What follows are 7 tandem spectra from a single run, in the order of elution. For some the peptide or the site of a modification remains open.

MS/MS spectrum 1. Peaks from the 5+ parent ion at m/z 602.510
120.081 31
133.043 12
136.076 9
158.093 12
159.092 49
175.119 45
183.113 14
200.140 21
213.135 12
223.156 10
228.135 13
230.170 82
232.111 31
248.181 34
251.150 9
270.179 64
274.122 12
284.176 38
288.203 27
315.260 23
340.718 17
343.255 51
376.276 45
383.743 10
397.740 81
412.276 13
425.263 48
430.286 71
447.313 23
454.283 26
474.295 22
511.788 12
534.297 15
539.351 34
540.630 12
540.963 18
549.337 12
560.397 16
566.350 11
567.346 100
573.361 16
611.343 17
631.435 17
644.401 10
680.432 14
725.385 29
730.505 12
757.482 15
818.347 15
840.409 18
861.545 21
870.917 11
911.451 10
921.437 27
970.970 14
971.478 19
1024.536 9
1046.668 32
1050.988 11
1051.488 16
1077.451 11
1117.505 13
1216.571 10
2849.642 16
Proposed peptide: (+229.16)-LSHLNLC(+57.02)VTNAMREDLADNWHIR with an M+1 precursor - 99%
Modified residues: a TMT 6/10/11-plex tag on the N-terminus and carbamidomethylation on C7
Matched intensity: 66%
Measured neutral mass: 3007.514 Da (M+1 peak)
Peak identities:
120.081 31 ?
133.043 12 imm(C(cam))
136.076 9 ?
158.093 12 y1-17
159.092 49 imm(W)
175.119 45 y1
183.113 14 ?
200.140 21 internal LN-28
213.135 12 y3^2
223.156 10 internal HL-28
228.135 13 internal LN
230.170 82 cleaved tag
232.111 31 ?
248.181 34 ?
251.150 9 internal HL
270.179 64 ?
274.122 12 internal LC(+57.02)
284.176 38 b3^2
288.203 27 y2
315.260 23 a1
340.718 17 b4^2
343.255 51 b1
376.276 45 ?
383.743 10 ?
397.740 81 b5^2
412.276 13 b2-18
425.263 48 y3
430.286 71 b2
447.313 23 ?
454.283 26 b6^2
474.295 22 ?
511.788 12 ?
534.297 15 b7^2
539.351 34 a3
540.630 12 ?
540.963 18 ?
549.337 12 b3-18
560.397 16 ?
566.350 11 ?
567.346 100 b3
573.361 16 ?
611.343 17 y4
631.435 17 ?
644.401 10 ?
680.432 14 b4
725.385 29 y5
730.505 12 ?
757.482 15 ?
818.347 15 ?
840.409 18 y6
861.545 21 ?
870.917 11 y14^2
911.451 10 y7
921.437 27 y15^2
970.970 14 y16^2
971.478 19 y16^2 iso1
1024.536 9 y8
1046.668 32 ?
1050.988 11 y17^2
1051.488 16 y17^2 iso1
1077.451 11 ?
1117.505 13 ?
1216.571 10 ?
2849.642 16 ?

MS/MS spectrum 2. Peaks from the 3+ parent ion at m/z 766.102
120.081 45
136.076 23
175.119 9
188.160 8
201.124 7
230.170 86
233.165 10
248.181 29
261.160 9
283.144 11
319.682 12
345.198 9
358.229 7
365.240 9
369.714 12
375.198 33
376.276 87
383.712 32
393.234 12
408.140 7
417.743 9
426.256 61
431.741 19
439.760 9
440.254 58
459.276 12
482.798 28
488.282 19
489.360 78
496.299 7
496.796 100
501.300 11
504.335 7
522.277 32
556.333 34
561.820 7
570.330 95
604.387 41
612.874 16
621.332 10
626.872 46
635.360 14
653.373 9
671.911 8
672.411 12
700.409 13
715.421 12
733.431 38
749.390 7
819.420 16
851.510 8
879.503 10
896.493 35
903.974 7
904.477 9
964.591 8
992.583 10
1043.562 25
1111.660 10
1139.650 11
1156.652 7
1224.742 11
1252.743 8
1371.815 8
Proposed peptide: (+229.16)-DRHQILFLFYEDIK(+229.16) with an M+1 precursor - 99%
Modified residues: a TMT 6/10/11-plex tag on the N-terminus and a TMT 6/10/11-plex tag on K14
Matched intensity: 73%
Measured neutral mass: 2295.284 Da (M+1 peak)
Peak identities:
120.081 45 imm(F)
136.076 23 imm(Y)
175.119 9 ?
188.160 8 ?
201.124 7 ?
230.170 86 cleaved tag
233.165 10 internal LF-28
248.181 29 ?
261.160 9 internal LF
283.144 11 ?
319.682 12 b3^2
345.198 9 b1
358.229 7 ?
365.240 9 ?
369.714 12 ?
375.198 33 b4-17^2
376.276 87 y1
383.712 32 b4^2
393.234 12 ?
408.140 7 internal YED
417.743 9 ?
426.256 61 ?
431.741 19 b5-17^2
439.760 9 ?
440.254 58 b5^2
459.276 12 ?
482.798 28 ?
488.282 19 b6-17^2
489.360 78 y2
496.299 7 ?
496.796 100 b6^2
501.300 11 b2
504.335 7 ?
522.277 32 ?
556.333 34 ?
561.820 7 b7-17^2
570.330 95 b7^2
604.387 41 y3
612.874 16 ?
621.332 10 b3-17
626.872 46 b8^2
635.360 14 ?
653.373 9 ?
671.911 8 ?
672.411 12 ?
700.409 13 b9^2
715.421 12 y4-18
733.431 38 y4
749.390 7 b4-17
819.420 16 ?
851.510 8 a5
879.503 10 b5
896.493 35 y5
903.974 7 b12^2
904.477 9 b12^2 iso1
964.591 8 a6
992.583 10 b6
1043.562 25 y6
1111.660 10 a7
1139.650 11 b7
1156.652 7 y7
1224.742 11 a8
1252.743 8 b8
1371.815 8 ?

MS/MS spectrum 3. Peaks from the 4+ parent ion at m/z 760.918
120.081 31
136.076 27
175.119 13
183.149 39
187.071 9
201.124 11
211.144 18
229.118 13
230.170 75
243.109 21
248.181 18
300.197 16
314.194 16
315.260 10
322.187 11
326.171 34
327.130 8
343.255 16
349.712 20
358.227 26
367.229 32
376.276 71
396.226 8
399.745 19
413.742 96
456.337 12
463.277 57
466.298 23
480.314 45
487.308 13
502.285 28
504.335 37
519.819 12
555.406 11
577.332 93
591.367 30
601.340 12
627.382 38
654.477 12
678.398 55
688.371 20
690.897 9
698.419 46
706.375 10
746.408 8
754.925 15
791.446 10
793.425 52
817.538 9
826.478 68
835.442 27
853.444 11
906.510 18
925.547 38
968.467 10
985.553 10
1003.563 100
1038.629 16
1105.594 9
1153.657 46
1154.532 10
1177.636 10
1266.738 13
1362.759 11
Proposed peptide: (+229.16)-HLFAQVLDINQADAGTLPLDSSQK(+229.16) with an M+1 precursor - 99%
Modified residues: a TMT 6/10/11-plex tag on the N-terminus and a TMT 6/10/11-plex tag on K24
Matched intensity: 78%
Measured neutral mass: 3039.643 Da (M+1 peak)
Peak identities:
120.081 31 imm(F)
136.076 27 ?
175.119 13 ?
183.149 39 internal LP-28
187.071 9 internal AD
201.124 11 internal LD-28
211.144 18 internal LP
229.118 13 internal LD
230.170 75 cleaved tag
243.109 21 internal NQ
248.181 18 ?
300.197 16 ?
314.194 16 b3^2
315.260 10 ?
322.187 11 ?
326.171 34 internal PLD
327.130 8 ?
343.255 16 ?
349.712 20 b4^2
358.227 26 ?
367.229 32 b1
376.276 71 y1
396.226 8 ?
399.745 19 ?
413.742 96 b5^2
456.337 12 ?
463.277 57 b6^2
466.298 23 ?
480.314 45 b2
487.308 13 y2-17
502.285 28 y7^2
504.335 37 y2
519.819 12 b7^2
555.406 11 ?
577.332 93 b8^2
591.367 30 y3
601.340 12 ?
627.382 38 b3
654.477 12 ?
678.398 55 y4
688.371 20 ?
690.897 9 b10^2
698.419 46 b4
706.375 10 ?
746.408 8 b11-17^2
754.925 15 b11^2
791.446 10 ?
793.425 52 y5
817.538 9 ?
826.478 68 b5
835.442 27 ?
853.444 11 ?
906.510 18 y6
925.547 38 b6
968.467 10 ?
985.553 10 y7-18
1003.563 100 y7
1038.629 16 b7
1105.594 9 ?
1153.657 46 b8
1154.532 10 ?
1177.636 10 ?
1266.738 13 b9
1362.759 11 ?

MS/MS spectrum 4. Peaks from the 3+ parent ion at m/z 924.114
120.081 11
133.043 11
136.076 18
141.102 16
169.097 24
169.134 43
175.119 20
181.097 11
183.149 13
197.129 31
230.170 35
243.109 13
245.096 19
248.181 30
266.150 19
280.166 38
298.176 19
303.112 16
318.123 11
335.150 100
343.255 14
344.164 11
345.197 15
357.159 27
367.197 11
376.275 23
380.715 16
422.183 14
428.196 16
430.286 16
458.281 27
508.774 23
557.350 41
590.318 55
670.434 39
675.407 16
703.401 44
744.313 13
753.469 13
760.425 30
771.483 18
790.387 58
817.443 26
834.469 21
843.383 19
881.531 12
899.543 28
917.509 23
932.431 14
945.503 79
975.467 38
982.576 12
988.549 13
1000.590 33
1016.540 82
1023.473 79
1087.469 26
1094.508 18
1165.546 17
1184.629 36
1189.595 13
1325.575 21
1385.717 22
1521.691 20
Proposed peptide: (+229.16)-LSC(+57.02)IGGQAPAPVC(+57.02)AAPM(+15.99)VFFDC(+57.02)R with an M+1 precursor - 85%; (+229.16)-LSC(+57.02)IGGQAPAPVC(+57.02)AAP(+15.99)MVFFDC(+57.02)R with an M+1 precursor - 15%
Same sequence; the site is what is uncertain.
Modified residues: a TMT 6/10/11-plex tag on the N-terminus, carbamidomethylation on C3, carbamidomethylation on C13, oxidation on M17 and carbamidomethylation on C22
Matched intensity: 55%
Measured neutral mass: 2769.320 Da (M+1 peak)
Peak identities, taking the likeliest candidate:
120.081 11 imm(F)
133.043 11 imm(C(cam))
136.076 18 ?
141.102 16 ?
169.097 24 ?
169.134 43 ?
175.119 20 y1
181.097 11 ?
183.149 13 ?
197.129 31 ?
230.170 35 cleaved tag
243.109 13 internal GGQ
245.096 19 ?
248.181 30 ?
266.150 19 internal PAP
280.166 38 ?
298.176 19 ?
303.112 16 internal C(+57.02)AA
318.123 11 y2-17
335.150 100 y2
343.255 14 b1
344.164 11 internal PM(+15.99)V
345.197 15 ?
357.159 27 internal PVC(+57.02)
367.197 11 ?
376.275 23 ?
380.715 16 ?
422.183 14 ?
428.196 16 internal APVC(+57.02)
430.286 16 b2
458.281 27 ?
508.774 23 ?
557.350 41 ?
590.318 55 b3
670.434 39 ?
675.407 16 a4
703.401 44 b4
744.313 13 y5
753.469 13 ?
760.425 30 b5
771.483 18 ?
790.387 58 ?
817.443 26 b6
834.469 21 ?
843.383 19 y6
881.531 12 ?
899.543 28 ?
917.509 23 a7
932.431 14 ?
945.503 79 b7
975.467 38 ?
982.576 12 ?
988.549 13 a8
1000.590 33 ?
1016.540 82 b8
1023.473 79 y8-64
1087.469 26 y8
1094.508 18 y9-64
1165.546 17 y10-64
1184.629 36 b10
1189.595 13 ?
1325.575 21 y11-64
1385.717 22 ?
1521.691 20 y13-64

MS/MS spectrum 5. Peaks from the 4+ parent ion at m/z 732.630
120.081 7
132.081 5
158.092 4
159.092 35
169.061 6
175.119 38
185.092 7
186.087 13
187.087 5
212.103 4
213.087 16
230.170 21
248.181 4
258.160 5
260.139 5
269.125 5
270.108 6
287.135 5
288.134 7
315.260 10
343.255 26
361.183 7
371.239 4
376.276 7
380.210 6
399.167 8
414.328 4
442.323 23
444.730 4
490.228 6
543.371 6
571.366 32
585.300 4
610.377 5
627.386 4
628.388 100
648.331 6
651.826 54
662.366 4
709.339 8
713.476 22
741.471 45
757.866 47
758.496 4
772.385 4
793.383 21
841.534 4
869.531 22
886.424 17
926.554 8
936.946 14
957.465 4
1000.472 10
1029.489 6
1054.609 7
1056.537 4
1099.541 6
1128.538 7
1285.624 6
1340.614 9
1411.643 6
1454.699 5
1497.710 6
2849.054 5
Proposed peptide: (+229.16)-LVEGLQGQTWAPDWVEELREADR with an M+1 precursor - 99%
Modified residues: a TMT 6/10/11-plex tag on the N-terminus
Matched intensity: 85%
Measured neutral mass: 2926.491 Da (M+1 peak)
Peak identities:
120.081 7 ?
132.081 5 ?
158.092 4 y1-17
159.092 35 imm(W)
169.061 6 ?
175.119 38 y1
185.092 7 internal PD-28
186.087 13 internal QG
187.087 5 ?
212.103 4 ?
213.087 16 internal PD
230.170 21 cleaved tag
248.181 4 ?
258.160 5 ?
260.139 5 internal TW-28
269.125 5 internal GQT-18
270.108 6 ?
287.135 5 internal GQT
288.134 7 internal TW
315.260 10 a1
343.255 26 b1
361.183 7 y3
371.239 4 ?
376.276 7 ?
380.210 6 y6^2
399.167 8 internal PDW
414.328 4 a2
442.323 23 b2
444.730 4 y7^2
490.228 6 y4
543.371 6 a3
571.366 32 b3
585.300 4 ?
610.377 5 b4-18
627.386 4 ?
628.388 100 b4
648.331 6 ?
651.826 54 y10^2
662.366 4 ?
709.339 8 y11^2
713.476 22 a5
741.471 45 b5
757.866 47 y12^2
758.496 4 ?
772.385 4 ?
793.383 21 y13^2
841.534 4 a6
869.531 22 b6
886.424 17 y14^2
926.554 8 b7
936.946 14 y15^2
957.465 4 ?
1000.472 10 y8-17
1029.489 6 y17^2
1054.609 7 b8
1056.537 4 ?
1099.541 6 y9-17
1128.538 7 ?
1285.624 6 y10-17
1340.614 9 ?
1411.643 6 ?
1454.699 5 ?
1497.710 6 y12-17
2849.054 5 ?

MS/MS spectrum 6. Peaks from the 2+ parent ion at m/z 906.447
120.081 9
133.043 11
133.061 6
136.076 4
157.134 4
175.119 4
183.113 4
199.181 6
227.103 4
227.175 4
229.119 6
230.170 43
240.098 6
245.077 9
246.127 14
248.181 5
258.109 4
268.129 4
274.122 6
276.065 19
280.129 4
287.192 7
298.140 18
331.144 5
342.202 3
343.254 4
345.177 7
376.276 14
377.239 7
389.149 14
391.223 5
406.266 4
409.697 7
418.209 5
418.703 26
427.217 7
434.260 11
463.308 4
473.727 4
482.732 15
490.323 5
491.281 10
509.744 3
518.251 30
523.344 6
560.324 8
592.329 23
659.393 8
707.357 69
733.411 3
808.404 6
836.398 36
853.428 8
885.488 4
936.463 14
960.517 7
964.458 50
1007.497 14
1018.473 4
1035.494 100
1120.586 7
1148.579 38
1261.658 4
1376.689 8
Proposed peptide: (+229.16)-GFGTDEQAIIDC(+57.02)LGS - 90%
Modified residues: a TMT 6/10/11-plex tag on the N-terminus and carbamidomethylation on C12
Matched intensity: 69%
Measured neutral mass: 1810.879 Da
Peptide ends: one end was not made by the enzyme
Peak identities:
120.081 9 imm(F)
133.043 11 imm(C(cam))
133.061 6 ?
136.076 4 ?
157.134 4 ?
175.119 4 ?
183.113 4 ?
199.181 6 internal II-28
227.103 4 ?
227.175 4 internal II
229.119 6 internal ID
230.170 43 cleaved tag
240.098 6 internal EQ-18
245.077 9 internal DE
246.127 14 internal C(+57.02)L-28
248.181 5 ?
258.109 4 internal EQ
268.129 4 ?
274.122 6 internal C(+57.02)L
276.065 19 internal DC(+57.02)
280.129 4 ?
287.192 7 b1
298.140 18 ?
331.144 5 internal C(+57.02)LG
342.202 3 internal IID
343.254 4 ?
345.177 7 ?
376.276 14 ?
377.239 7 ?
389.149 14 internal IDC(+57.02)
391.223 5 ?
406.266 4 a2
409.697 7 ?
418.209 5 ?
418.703 26 ?
427.217 7 ?
434.260 11 b2
463.308 4 ?
473.727 4 ?
482.732 15 ?
490.323 5 ?
491.281 10 b3
509.744 3 ?
518.251 30 ?
523.344 6 ?
560.324 8 ?
592.329 23 b4
659.393 8 ?
707.357 69 b5
733.411 3 ?
808.404 6 a6
836.398 36 b6
853.428 8 ?
885.488 4 ?
936.463 14 a7
960.517 7 ?
964.458 50 b7
1007.497 14 a8
1018.473 4 b8-17
1035.494 100 b8
1120.586 7 a9
1148.579 38 b9
1261.658 4 b10
1376.689 8 b11

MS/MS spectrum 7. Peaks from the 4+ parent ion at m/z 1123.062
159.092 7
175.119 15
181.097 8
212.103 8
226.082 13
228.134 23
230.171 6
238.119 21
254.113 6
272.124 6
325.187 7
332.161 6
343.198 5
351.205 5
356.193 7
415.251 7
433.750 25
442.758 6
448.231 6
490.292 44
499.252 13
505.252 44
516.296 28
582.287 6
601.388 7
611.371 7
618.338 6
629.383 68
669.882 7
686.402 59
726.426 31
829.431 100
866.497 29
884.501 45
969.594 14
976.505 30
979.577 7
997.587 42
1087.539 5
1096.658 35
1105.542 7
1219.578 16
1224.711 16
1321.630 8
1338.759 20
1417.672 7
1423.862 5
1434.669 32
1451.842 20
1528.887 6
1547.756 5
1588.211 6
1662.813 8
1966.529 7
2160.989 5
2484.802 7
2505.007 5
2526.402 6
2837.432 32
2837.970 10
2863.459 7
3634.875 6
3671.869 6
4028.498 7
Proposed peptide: (+229.16)-ANTLGPTLVQNLPSSVQTVC(+57.02)ESWNNINTNEFPNIGSWR with an M+2 precursor - 80%; (+229.16)-ANTLGPTLVQNLPSSVQTVC(+57.02)ESWNN(+0.98)INTNEFPNIGSWR with an M+1 precursor - 10%
The 1 Da shift has two readings: isotope or deamidation.
Measured neutral mass: 4488.219 Da (M+2 peak)
Peak identities, taking the likeliest candidate:
159.092 7 imm(W)
175.119 15 y1
181.097 8 ?
212.103 8 internal PN
226.082 13 ?
228.134 23 internal VQ
230.171 6 cleaved tag
238.119 21 ?
254.113 6 internal PSS-18
272.124 6 internal PSS
325.187 7 internal NLP
332.161 6 ?
343.198 5 ?
351.205 5 ?
356.193 7 internal QNL
415.251 7 b2
433.750 25 ?
442.758 6 ?
448.231 6 y3
490.292 44 ?
499.252 13 internal PSSVQ
505.252 44 y4
516.296 28 b3
582.287 6 ?
601.388 7 a4
611.371 7 b4-18
618.338 6 y5
629.383 68 b4
669.882 7 ?
686.402 59 b5
726.426 31 ?
829.431 100 y7
866.497 29 b7-18
884.501 45 b7
969.594 14 a8
976.505 30 y8
979.577 7 b8-18
997.587 42 b8
1087.539 5 y9-18
1096.658 35 b9
1105.542 7 y9
1219.578 16 y10
1224.711 16 b10
1321.630 8 ?
1338.759 20 b11
1417.672 7 ?
1423.862 5 ?
1434.669 32 y12
1451.842 20 b12
1528.887 6 ?
1547.756 5 y13
1588.211 6 ?
1662.813 8 ?
1966.529 7 ?
2160.989 5 y18-17
2484.802 7 ?
2505.007 5 ?
2526.402 6 ?
2837.432 32 ?
2837.970 10 ?
2863.459 7 ?
3634.875 6 ?
3671.869 6 ?
4028.498 7 ?

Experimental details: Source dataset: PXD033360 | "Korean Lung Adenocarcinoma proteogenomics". The sample derives from Homo sapiens. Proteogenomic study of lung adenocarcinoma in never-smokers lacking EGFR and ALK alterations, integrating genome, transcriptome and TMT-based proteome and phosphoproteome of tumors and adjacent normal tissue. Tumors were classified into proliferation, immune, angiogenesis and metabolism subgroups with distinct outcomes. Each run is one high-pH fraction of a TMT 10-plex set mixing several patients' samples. Recorded for this sample: material: lung tissue; clinical group: never-smoker lung adenocarcinoma without EGFR or ALK alteration; extract: tryptic peptides, high-pH reversed-phase fraction, global proteome; fraction: 10. Digest: trypsin. The mass spectrometer used was Q Exactive, with HCD as the fragmentation method.